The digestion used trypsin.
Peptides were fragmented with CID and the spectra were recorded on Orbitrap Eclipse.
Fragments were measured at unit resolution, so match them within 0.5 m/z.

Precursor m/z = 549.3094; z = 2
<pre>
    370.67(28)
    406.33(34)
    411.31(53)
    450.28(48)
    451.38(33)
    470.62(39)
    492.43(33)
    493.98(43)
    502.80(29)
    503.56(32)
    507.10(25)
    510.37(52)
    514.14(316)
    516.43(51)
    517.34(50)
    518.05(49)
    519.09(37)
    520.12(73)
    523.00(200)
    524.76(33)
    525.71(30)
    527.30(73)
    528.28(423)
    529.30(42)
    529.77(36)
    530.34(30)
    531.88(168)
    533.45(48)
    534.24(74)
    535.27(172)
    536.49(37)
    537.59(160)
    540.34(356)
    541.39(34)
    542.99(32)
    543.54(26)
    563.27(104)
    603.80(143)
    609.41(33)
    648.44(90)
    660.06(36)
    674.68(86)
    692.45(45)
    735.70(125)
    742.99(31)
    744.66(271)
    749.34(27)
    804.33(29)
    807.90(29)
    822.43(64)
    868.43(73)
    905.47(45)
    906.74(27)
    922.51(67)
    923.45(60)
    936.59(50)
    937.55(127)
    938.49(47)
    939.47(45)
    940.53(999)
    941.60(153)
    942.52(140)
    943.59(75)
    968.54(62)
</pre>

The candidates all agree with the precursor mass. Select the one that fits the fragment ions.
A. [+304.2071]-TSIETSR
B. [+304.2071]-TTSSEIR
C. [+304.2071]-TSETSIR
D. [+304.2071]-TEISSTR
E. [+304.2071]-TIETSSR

Which one? D, [+304.2071]-TEISSTR.

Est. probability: 0.99
Annotation:
p-H2O++ 540.34
b2 535.27
y5 563.27
b3 648.44
b5 822.43
y4 450.28
b6-H2O 905.47
b1 406.33
b5-H2O 804.33